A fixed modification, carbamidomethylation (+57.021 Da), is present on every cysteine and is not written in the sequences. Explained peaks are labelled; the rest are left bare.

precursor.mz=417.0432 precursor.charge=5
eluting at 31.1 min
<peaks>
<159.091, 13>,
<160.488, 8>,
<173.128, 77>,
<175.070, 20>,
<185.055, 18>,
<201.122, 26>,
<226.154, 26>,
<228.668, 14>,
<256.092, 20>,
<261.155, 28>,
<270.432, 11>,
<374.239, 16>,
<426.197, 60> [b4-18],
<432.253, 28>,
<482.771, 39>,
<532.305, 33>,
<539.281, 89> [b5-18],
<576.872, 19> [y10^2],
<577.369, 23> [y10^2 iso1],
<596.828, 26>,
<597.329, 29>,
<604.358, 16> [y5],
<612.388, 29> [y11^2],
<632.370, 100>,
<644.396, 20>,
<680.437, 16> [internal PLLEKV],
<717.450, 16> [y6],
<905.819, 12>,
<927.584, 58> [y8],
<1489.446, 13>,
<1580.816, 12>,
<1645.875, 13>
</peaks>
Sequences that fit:
1. EAKDLVDSAPKPLLEKVTK (90%)
Modifications: none | Formula: C93H161N23O30 | Monoisotopic mass: 2080.1780 Da | From protein: Large ribosomal subunit protein bL12 (rplL, I7G5C1) | Residues the ladder does not order: E1-S8, P10-K11, P12-L13, E15-K19

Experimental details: The sample was taken from Mycolicibacterium smegmatis. Recorded for this sample: material: cells; genotype: CarD-FLAG; treatment: anhydrotetracycline induction; dose: 1 ng/mL anhydrotetracycline; time: exponential phase (6 h); medium: Middlebrook 7H9 with 0.2% glycerol and 0.05% Tween 80; extract: anti-FLAG immunoprecipitation eluate. The protease here was trypsin. Acquisition details: instrument Orbitrap Fusion Lumos, fragmentation HCD.